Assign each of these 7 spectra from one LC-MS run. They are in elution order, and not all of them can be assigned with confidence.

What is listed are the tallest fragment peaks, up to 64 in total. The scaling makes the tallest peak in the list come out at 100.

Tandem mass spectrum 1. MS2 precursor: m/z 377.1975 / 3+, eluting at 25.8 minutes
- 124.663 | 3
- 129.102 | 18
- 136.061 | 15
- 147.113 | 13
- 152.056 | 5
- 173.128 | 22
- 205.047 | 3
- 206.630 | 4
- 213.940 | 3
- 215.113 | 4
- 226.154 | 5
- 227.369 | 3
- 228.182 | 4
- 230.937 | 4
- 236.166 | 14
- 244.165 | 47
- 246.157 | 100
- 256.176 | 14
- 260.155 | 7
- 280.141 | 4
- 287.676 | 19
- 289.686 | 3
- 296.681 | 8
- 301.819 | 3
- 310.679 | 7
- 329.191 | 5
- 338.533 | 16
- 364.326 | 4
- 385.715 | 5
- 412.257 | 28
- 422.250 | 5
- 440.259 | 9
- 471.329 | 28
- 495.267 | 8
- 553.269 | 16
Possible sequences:
- RVPSPT[+79.9663]PAPK, probability 85%
- RVPS[+79.9663]PTPAPK, probability 15%
Localization is not certain.
Interpreted peaks, assuming the first:
- y_1-H2O, 129.102
- y_1, 147.113
- y_4^2+, 206.630
- y_2-H2O, 226.154
- a_2, 228.182
- y_2, 244.165
- b_2, 256.176
- b_5-H2O^2+, 260.155
- b_6-H3PO4^2+, 310.679
- y_4, 412.257
- b_4-H2O, 422.250
- b_4, 440.259

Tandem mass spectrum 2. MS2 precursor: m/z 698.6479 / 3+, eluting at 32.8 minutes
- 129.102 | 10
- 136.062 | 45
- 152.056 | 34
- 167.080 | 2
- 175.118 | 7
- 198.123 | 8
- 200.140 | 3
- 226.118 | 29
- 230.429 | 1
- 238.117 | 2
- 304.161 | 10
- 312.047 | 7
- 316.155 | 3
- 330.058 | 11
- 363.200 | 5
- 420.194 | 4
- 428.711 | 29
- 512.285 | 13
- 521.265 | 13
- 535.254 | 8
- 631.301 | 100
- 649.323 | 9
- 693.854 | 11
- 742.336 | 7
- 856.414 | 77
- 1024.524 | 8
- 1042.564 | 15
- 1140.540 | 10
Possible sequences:
- AKTQT[+79.9663]PPVS[+79.9663]PAPQPTEER, probability 70%
- AKT[+79.9663]QTPPVS[+79.9663]PAPQPTEER, probability 15%
Localization is not certain.
Interpreted peaks, assuming the first:
- y_1, 175.118
- int(PQ-CO), 198.123
- b_2, 200.140
- int(PQ), 226.118
- y_2, 304.161
- y_5^2+, 316.155
- y_7-NH3^2+, 420.194
- y_7^2+, 428.711
- b_5-H3PO4, 512.285
- b_10-H3PO4^2+, 535.254
- y_5, 631.301
- y_13-H3PO4^2+, 693.854
- y_6-NH3, 742.336
- y_7, 856.414
- b_11-H3PO4, 1140.540

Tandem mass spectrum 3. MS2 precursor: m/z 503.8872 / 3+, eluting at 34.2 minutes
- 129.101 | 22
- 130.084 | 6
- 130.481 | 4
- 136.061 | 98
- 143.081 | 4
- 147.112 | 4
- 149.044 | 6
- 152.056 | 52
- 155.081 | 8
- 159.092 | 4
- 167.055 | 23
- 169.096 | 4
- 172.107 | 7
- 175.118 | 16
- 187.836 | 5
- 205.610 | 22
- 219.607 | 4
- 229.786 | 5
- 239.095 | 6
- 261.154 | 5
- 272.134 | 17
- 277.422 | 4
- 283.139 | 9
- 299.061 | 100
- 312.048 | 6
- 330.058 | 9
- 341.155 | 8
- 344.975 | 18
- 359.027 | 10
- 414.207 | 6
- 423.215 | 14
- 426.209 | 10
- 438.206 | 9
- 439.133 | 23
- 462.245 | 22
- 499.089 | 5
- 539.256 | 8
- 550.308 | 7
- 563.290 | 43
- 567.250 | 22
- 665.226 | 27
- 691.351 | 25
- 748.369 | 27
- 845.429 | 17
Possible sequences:
- KKTEY[+79.9663]MNVC[+57.0215]EK, probability 55%
- other, probability 45%
Interpreted peaks:
- b_2^2+, 129.101
- y_1-NH3, 130.084
- y_1, 147.112

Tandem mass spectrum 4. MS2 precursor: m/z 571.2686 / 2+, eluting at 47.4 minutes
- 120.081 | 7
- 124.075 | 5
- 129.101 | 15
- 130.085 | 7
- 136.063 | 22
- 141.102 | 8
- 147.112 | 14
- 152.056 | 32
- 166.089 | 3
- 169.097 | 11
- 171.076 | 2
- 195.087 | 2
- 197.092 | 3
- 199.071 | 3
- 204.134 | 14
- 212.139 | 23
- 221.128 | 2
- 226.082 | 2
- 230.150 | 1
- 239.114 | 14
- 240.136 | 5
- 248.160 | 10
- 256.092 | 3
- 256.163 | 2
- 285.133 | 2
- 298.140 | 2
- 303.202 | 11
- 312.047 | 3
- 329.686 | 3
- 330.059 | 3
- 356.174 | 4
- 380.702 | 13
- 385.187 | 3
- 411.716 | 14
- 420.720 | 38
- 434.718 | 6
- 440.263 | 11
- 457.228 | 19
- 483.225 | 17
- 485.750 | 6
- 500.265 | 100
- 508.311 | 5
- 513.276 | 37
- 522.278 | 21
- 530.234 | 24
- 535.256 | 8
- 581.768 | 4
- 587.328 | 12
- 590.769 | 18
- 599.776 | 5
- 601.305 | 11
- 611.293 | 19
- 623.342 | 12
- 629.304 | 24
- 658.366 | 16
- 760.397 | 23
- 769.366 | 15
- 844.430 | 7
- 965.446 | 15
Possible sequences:
- T[+79.9663]SIHDFLTK, probability 55%
- TS[+79.9663]IHDFLTK, probability 45%
Localization is not certain.
Interpreted peaks, assuming the first:
- immonium F, 120.081
- y_1-H2O, 129.101
- y_1-NH3, 130.085
- y_1, 147.112
- b_2-H3PO4, 171.076
- y_2-H2O, 230.150
- y_2, 248.160
- y_6^2+, 380.702
- y_4, 508.311
- precursor-H3PO4^2+, 522.278
- y_5, 623.342
- y_6, 760.397

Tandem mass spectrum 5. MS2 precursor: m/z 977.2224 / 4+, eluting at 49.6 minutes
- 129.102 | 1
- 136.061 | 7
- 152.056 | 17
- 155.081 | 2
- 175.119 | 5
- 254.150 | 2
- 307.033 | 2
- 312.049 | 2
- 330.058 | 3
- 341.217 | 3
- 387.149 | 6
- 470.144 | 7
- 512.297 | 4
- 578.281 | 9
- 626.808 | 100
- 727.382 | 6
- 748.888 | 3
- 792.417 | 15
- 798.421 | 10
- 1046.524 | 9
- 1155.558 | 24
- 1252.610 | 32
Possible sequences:
- NS[+79.9663]PVTKTPPRDLPTIPGVTSPSSDEPPMEASQSHLR, probability 20%
- NSPVTKTPPRDLPTIPGVTS[+79.9663]PSSDEPPMEASQSHLR, probability 15%
- NSPVTKT[+79.9663]PPRDLPTIPGVTSPSSDEPPMEASQSHLR, probability 10%
- other, probability 55%
Localization is not certain.
Interpreted peaks, assuming the first:
- int(PG), 155.081
- y_1, 175.119
- int(PGV), 254.150
- int(PSSD), 387.149
- y_4, 512.297
- y_10^2+, 578.281
- y_11^2+, 626.808
- y_6, 727.382
- y_7, 798.421
- y_10, 1155.558
- y_11, 1252.610

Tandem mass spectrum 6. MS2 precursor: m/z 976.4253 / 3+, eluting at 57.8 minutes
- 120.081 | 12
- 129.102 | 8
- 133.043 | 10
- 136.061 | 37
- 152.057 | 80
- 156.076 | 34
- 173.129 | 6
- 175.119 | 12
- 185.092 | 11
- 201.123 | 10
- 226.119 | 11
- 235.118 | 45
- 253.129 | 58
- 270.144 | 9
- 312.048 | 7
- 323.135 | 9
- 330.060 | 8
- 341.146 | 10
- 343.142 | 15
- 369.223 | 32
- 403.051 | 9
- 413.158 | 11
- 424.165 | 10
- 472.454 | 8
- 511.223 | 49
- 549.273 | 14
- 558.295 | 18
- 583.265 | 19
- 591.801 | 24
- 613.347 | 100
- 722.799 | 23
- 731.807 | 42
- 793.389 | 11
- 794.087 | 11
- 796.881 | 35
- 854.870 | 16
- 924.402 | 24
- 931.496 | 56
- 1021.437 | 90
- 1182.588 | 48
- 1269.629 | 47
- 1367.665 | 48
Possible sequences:
- LSC[+57.0215]LFAGPHSTLT[+79.9663]PPC[+57.0215]SPPEDGLC[+57.0215]PH, probability 30%
- LSC[+57.0215]LFAGPHS[+79.9663]TLTPPC[+57.0215]SPPEDGLC[+57.0215]PH, probability 25%
- LSC[+57.0215]LFAGPHST[+79.9663]LTPPC[+57.0215]SPPEDGLC[+57.0215]PH, probability 15%
- LSC[+57.0215]LFAGPHSTLTPPC[+57.0215]S[+79.9663]PPEDGLC[+57.0215]PH, probability 10%
- other, probability 20%
Localization is not certain.
Interpreted peaks, assuming the first:
- immonium F, 120.081
- immonium C(cam), 133.043
- y_1, 156.076
- a_2, 173.129
- b_2, 201.123
- int(AGP), 226.119
- y_2-H2O, 235.118
- y_2, 253.129
- b_3-H2O, 343.142
- y_3, 413.158
- y_9^2+, 511.223
- y_5, 583.265
- y_13-H2O^2+, 722.799
- y_13^2+, 731.807
- y_9, 1021.437
- b_13-H3PO4, 1367.665

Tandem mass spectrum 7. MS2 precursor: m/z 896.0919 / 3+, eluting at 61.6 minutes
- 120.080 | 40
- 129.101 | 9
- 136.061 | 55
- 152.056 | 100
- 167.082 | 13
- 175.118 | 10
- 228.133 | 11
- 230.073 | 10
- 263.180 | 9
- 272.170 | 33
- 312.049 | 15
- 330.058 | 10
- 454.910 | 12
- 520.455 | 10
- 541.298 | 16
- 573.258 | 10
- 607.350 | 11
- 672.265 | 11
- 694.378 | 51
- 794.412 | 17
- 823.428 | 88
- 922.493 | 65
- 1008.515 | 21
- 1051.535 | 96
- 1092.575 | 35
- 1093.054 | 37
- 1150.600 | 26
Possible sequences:
- STFS[+79.9663]PAPRPEMPGTVEVESTFLAR, probability 70%
- S[+79.9663]TFSPAPRPEMPGTVEVESTFLAR, probability 15%
- ST[+79.9663]FSPAPRPEMPGTVEVESTFLAR, probability 5%
Localization is not certain.
Interpreted peaks, assuming the first:
- immonium F, 120.080
- y_1, 175.118
- b_6-H3PO4, 573.258
- y_5, 607.350
- y_6, 694.378
- y_7, 823.428
- y_8, 922.493
- y_18^2+, 1008.515
- y_9, 1051.535
- y_20^2+, 1092.575
- y_10, 1150.600

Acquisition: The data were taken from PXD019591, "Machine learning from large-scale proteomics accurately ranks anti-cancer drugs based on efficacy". The sample was sourced from Homo sapiens. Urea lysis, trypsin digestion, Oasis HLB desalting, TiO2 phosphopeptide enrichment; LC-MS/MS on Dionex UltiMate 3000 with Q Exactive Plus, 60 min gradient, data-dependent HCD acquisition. The sample: material: cancer cell line. Enzyme: trypsin. Spectra from Q Exactive Plus.